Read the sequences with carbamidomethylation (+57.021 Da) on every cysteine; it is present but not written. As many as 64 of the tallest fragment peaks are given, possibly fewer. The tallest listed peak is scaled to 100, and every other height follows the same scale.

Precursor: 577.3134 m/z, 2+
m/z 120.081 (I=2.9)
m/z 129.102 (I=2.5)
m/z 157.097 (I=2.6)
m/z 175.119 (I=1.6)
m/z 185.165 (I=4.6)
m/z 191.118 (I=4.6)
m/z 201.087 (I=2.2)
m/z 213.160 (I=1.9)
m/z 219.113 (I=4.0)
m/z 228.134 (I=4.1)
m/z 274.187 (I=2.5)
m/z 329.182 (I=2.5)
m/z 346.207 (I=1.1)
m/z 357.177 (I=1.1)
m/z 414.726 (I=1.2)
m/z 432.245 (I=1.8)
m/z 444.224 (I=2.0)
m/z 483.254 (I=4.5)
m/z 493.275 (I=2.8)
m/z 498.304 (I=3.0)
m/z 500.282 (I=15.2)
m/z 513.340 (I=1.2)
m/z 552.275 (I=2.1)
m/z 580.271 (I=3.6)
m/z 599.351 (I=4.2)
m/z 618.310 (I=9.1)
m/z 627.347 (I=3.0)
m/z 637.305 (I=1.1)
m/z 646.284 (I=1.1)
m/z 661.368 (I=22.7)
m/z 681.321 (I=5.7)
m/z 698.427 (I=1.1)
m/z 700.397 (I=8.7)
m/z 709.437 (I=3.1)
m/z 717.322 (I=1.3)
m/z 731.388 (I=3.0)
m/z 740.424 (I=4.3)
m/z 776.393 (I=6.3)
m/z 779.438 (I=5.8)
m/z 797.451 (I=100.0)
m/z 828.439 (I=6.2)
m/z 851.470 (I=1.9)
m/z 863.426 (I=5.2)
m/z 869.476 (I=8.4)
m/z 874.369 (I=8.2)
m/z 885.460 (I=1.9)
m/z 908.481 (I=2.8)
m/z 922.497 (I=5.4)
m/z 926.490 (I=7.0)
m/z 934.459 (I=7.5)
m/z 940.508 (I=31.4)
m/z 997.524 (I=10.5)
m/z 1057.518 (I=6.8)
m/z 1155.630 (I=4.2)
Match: GVAEPTVPEVR
Posterior probability: 99%
PTMs: none; Theoretical neutral mass: 1152.6139 Da; Explained intensity: 49%; Bonds covered: 8 of 10; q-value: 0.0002; From protein: Photosystem II reaction center Psb28 protein (CHLRE_10g440450v5, A8III5); Protein positions: 42-52; Species: Chlamydomonas reinhardtii
Peaks accounted for:
ion	m/z
y1	175.119
y2	274.187
y4	500.282
y5	599.351
y6	700.397
y7	797.451
y8	926.490
y9	997.524
b2	157.097
b3	228.134
b4	357.177
y4-NH3	483.254
y7-H2O	779.438
y8-H2O	908.481
a2	129.102
a4	329.182
internal AE	201.087
Further peaks fit a co-eluting peptide: VIAEIEHTLK (2+, m/z 576.84): b2 213.160, y4 498.304, y5 627.347, y6 740.424, y7 869.476, y8 940.508

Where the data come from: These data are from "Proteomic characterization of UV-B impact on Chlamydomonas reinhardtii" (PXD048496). The analysed material came from Chlamydomonas reinhardtii. The study examines how UV-B exposure changes the proteome of the green alga Chlamydomonas reinhardtii, with attention to photoprotection and light-harvesting complex proteins. Cells were exposed to UV-B or kept under a UV-B-blocking filter, both under dim white light, for 16 h, in three biological replicates each. Proteins were subjected to digestion with trypsin. MS used: Q Exactive HF.